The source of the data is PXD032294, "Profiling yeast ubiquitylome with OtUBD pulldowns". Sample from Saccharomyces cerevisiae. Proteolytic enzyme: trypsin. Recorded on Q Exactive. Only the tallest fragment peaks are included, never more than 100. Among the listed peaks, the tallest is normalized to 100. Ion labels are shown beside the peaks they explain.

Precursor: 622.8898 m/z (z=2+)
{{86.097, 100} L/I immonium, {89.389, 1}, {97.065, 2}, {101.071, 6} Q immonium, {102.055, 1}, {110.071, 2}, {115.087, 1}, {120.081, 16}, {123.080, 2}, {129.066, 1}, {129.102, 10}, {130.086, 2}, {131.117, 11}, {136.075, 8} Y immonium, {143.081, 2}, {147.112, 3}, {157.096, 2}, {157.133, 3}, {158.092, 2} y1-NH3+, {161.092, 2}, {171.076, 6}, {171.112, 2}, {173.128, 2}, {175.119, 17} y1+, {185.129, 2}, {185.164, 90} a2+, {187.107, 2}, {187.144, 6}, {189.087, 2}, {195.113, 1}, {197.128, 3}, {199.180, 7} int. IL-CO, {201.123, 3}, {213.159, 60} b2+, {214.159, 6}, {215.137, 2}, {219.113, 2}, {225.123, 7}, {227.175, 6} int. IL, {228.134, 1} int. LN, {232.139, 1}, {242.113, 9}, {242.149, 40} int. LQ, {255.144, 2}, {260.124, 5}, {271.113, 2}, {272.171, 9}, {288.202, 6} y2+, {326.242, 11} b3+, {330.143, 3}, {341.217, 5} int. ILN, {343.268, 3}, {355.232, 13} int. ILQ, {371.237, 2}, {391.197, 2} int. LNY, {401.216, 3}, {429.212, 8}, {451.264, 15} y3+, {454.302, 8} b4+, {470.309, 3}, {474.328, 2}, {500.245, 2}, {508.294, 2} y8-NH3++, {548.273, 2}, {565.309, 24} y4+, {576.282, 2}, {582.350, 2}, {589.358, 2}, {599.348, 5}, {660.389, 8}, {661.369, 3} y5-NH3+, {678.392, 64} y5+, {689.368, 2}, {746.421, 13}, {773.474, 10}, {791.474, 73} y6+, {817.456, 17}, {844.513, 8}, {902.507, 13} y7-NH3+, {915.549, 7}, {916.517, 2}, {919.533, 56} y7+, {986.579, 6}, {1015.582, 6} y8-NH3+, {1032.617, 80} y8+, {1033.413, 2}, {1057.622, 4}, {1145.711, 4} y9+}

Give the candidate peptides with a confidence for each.
VILQILNYIR
Certainty: confident

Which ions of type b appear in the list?
b2, b3 and b4.

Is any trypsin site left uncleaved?
Missed cleavages: none.